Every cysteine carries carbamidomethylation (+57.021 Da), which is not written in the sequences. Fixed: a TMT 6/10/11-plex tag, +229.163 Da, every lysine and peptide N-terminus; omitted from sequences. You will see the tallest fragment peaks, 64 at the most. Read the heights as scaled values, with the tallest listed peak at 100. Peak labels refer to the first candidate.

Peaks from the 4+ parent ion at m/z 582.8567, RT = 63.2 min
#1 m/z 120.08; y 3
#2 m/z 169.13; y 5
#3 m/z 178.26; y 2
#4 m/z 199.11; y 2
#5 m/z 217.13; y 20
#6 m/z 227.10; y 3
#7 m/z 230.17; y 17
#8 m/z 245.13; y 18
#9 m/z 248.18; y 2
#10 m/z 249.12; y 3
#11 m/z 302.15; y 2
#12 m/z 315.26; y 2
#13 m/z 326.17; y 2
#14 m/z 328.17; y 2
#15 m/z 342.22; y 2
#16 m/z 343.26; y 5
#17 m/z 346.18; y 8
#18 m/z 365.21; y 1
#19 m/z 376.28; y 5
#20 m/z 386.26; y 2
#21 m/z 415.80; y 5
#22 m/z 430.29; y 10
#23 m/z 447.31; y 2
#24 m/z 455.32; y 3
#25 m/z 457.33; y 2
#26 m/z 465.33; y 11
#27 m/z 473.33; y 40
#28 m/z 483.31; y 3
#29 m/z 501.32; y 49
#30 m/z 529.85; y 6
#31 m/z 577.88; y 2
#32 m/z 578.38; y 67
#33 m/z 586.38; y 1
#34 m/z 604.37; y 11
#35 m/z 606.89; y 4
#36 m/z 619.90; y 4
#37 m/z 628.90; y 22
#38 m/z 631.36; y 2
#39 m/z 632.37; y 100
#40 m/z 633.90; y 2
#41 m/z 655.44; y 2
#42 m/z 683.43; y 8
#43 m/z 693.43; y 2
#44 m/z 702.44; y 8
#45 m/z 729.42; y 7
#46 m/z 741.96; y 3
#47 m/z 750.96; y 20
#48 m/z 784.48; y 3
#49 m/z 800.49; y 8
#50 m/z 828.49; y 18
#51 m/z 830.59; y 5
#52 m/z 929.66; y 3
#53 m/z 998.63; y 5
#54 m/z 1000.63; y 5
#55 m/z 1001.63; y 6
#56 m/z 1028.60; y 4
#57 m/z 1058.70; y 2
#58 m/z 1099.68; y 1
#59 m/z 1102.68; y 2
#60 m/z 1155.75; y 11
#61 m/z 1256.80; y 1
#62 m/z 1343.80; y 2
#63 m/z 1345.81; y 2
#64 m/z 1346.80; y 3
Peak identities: {"632.37": "b4", "578.38": "y6^2", "501.32": "b3", "473.33": "y2", "628.90": "y7^2", "217.13": "internal PF-28", "750.96": "y9^2", "828.49": "b6", "245.13": "internal PF", "230.17": "cleaved tag", "465.33": "y4^2", "1155.75": "y6", "604.37": "a4", "430.29": "b2", "702.44": "y8^2", "683.43": "internal PEVK", "800.49": "y10^2", "346.18": "internal PFT", "729.42": "b5", "529.85": "y5^2", "376.28": "y1", "415.80": "y3^2", "343.26": "b1", "830.59": "y3", "619.90": "y7-18^2", "249.12": "internal FT", "227.10": "internal PE", "455.32": "y2-18", "483.31": "b3-18", "741.96": "y9-18^2", "120.08": "imm(F)", "929.66": "y4", "315.26": "a1", "693.43": "y8-18^2", "199.11": "internal TP", "1058.70": "y5", "326.17": "internal PEV", "328.17": "internal MPV", "457.33": "internal VK", "1256.80": "y7", "586.38": "internal EVK"}
Putative IDs:
* LSAMPVPFTPEVKPK - very high
Molecular formula: C101[13C]12H185N20[15N]3O26S
Bond coverage: 14 of 14
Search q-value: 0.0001
Source protein: High-mobility group nucleosome binding domain 5 (Hmgn5, G3I1P6)
Location: 21-35
Protein's organism: Cricetulus griseus

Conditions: The sample was prepared from Cricetulus griseus. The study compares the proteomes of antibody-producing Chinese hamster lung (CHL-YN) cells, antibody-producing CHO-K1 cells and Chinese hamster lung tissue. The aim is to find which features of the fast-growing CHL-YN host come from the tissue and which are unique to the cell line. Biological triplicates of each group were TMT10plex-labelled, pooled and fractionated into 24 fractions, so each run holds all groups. Sample details: tmt channels: CHO-K1-IgG cells, CHL-YN-IgG cells, lung tissue (triplicates); fraction: 24. Enzyme used for proteolysis: trypsin. The fragmentation method was HCD, and the measurements were made on Orbitrap Fusion Lumos.